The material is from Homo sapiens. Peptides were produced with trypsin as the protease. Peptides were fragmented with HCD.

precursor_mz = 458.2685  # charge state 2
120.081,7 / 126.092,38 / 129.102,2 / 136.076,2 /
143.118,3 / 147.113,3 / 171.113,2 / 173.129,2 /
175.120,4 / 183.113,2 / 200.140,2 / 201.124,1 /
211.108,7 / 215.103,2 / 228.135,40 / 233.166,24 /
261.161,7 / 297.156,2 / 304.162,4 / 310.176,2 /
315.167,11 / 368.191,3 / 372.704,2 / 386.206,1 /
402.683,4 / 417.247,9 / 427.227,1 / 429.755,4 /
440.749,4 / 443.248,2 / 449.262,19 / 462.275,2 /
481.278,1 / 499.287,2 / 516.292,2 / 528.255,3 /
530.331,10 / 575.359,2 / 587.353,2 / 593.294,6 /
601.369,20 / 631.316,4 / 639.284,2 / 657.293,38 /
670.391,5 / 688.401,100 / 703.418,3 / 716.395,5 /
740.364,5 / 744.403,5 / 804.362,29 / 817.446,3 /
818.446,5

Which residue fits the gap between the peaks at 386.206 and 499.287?
Measured gap 113.081 versus residue mass 113.084: a match to leucine or isoleucine (L/I).

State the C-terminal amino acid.
R = arginine.

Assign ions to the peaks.
175.120: y1 +R; 304.162: y2 +E; 417.247: y3 +L; 530.331: y4 +L; 601.369: y5 +A; 688.401: y6 +S; 228.135: b2 +(ac)-GK; 315.167: b3 +S; 386.206: b4 +A; 499.287: b5 +L; 670.391: y6-H2O; 211.108: b2-NH3; 297.156: b3-H2O; 368.191: b4-H2O; 481.278: b5-H2O; 200.140: a2; 449.262: prec-H2O++

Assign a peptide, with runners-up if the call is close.
(ac)-GKSALLER - 95%

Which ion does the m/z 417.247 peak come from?
Ion y3 is the peak at m/z 417.247: the last 3 residues (LER), charge 1+.

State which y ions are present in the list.
y1, y2, y3, y4, y5 and y6.

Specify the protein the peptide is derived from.
Trafficking protein particle complex subunit 5 (TRAPPC5, Q8IUR0), residues 8 to 15.

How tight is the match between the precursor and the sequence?
Against the calculated m/z of 458.2665, the error is +4.3 ppm.